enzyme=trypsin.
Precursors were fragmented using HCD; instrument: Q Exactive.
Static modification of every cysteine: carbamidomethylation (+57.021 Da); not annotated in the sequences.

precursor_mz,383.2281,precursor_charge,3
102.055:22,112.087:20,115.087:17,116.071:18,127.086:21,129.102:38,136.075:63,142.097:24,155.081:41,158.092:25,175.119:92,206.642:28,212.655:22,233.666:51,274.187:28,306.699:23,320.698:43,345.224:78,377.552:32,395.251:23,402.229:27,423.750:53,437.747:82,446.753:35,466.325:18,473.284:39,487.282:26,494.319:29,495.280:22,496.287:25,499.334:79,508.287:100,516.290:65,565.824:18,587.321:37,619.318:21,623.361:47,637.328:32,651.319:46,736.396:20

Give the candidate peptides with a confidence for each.
1. VRRVEYAVR 99%

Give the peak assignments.
| m/z | ion |
|---|---|
| 508.287 | y4 |
| 175.119 | y1 |
| 437.747 | b7^2 |
| 345.224 | y3 |
| 516.290 | y8-NH3^2 |
| 136.075 | imm. Y |
| 623.361 | b5-NH3 |
| 320.698 | b5^2 |
| 446.753 | y7^2 |
| 377.552 | precursor-NH3^3 |
| 637.328 | y5 |
| 494.319 | b4-NH3 |
| 274.187 | y2 |
| 206.642 | b3^2 |
| 402.229 | b6^2 |
| 487.282 | b8^2 |
| 158.092 | y1-NH3 |
| 395.251 | b3-NH3 |
| 102.055 | imm. E |
| 619.318 | y5-H2O |
| 112.087 | imm. R-NH3 |
| 736.396 | y6 |

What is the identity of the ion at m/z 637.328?
m/z: 637.328 | Ion: y5 | Description: the last 5 residues (EYAVR), charge 1+

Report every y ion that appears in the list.
y1, y2, y3, y4, y5, y6 and y7.